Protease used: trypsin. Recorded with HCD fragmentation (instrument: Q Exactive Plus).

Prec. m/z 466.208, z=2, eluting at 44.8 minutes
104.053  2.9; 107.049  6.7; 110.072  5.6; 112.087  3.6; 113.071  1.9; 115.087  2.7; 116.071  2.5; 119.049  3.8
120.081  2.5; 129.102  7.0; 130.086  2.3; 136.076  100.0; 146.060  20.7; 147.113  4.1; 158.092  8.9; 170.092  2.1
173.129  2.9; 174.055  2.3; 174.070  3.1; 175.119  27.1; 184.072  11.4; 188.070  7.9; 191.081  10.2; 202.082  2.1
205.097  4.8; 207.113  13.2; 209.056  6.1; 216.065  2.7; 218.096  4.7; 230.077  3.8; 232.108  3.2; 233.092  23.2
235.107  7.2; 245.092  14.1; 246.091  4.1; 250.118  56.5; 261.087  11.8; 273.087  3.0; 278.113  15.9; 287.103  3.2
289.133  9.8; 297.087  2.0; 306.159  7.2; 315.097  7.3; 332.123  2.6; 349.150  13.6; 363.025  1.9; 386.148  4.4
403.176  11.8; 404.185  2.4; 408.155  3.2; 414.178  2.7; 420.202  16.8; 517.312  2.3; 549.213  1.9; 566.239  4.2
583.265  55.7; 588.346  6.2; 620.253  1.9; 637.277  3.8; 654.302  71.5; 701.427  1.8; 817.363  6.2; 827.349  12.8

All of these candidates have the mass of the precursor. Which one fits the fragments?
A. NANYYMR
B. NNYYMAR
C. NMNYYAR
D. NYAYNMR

Candidate D. Matched b and y ions stand at 3 for A, 2 for B, 3 for C and 8 for D.

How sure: 99%
Interpreted peaks:
- M immonium, 104.053
- R-NH3 immonium, 112.087
- Y immonium, 136.076
- y1-NH3, 158.092
- y1, 175.119
- int(YA-CO), 207.113
- int(NM-CO), 218.096
- int(YA), 235.107
- int(NM), 246.091
- a2, 250.118
- b2-NH3, 261.087
- b2, 278.113
- y2-NH3, 289.133
- y2, 306.159
- b3-NH3, 332.123
- b3, 349.150
- y3-NH3, 403.176
- y3, 420.202
- y4-NH3, 566.239
- y4, 583.265
- y5-NH3, 637.277
- y5, 654.302
- y6, 817.363